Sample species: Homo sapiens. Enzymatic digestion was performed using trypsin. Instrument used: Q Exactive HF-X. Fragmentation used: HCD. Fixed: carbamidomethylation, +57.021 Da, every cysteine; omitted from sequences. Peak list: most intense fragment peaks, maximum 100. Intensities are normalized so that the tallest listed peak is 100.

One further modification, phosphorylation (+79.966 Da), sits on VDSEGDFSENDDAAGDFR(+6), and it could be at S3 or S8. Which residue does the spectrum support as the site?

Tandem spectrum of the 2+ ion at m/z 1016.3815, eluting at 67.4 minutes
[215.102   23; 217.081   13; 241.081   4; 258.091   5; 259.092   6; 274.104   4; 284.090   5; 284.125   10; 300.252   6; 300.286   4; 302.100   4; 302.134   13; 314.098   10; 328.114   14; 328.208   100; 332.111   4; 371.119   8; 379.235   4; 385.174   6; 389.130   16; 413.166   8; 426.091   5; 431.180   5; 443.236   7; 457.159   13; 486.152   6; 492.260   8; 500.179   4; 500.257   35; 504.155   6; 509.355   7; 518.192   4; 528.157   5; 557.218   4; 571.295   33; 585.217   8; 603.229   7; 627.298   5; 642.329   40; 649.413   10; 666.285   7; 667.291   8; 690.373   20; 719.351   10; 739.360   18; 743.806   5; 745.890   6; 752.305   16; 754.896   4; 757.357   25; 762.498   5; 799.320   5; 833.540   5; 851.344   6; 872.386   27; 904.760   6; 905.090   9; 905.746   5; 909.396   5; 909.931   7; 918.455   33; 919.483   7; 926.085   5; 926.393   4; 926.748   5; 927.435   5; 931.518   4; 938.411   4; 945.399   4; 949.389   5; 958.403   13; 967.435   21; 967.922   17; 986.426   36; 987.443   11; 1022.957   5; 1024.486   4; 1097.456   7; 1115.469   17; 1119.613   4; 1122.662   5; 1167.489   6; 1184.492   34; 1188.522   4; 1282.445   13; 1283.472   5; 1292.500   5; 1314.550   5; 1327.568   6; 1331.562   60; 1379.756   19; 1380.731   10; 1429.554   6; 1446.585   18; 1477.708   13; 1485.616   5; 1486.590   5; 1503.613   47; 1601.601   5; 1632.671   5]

b3 at 302.134, b6 at 603.229 and y12 at 1429.554: consistent with S8, not with S3. The answer is S8, corresponding to VDSEGDFS(ph)ENDDAAGDFR(+6).

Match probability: 99%
What each peak is: [(215.10, "b2"), (217.08, "int(SE)"), (274.10, "int(SEG)"), (284.09, "int(EGD-H2O)"), (284.13, "b3-H2O"), (302.10, "int(EGD)"), (302.13, "b3"), (314.10, "int(DSE-H2O)"), (328.21, "y2"), (332.11, "int(DSE)"), (389.13, "int(DSEG)"), (413.17, "b4-H2O"), (431.18, "b4"), (443.24, "y3"), (500.26, "y4"), (571.30, "y5"), (585.22, "b6-H2O"), (603.23, "b6"), (642.33, "y6"), (666.29, "y12-H3PO4(2+)"), (752.31, "y14-H3PO4(2+)"), (757.36, "y7"), (872.39, "y8"), (986.43, "y9"), (1097.46, "y10-H2O"), (1115.47, "y10"), (1184.49, "y11-H3PO4"), (1331.56, "y12-H3PO4"), (1429.55, "y12"), (1446.59, "y13-H3PO4"), (1503.61, "y14-H3PO4"), (1601.60, "y14"), (1632.67, "y15-H3PO4")]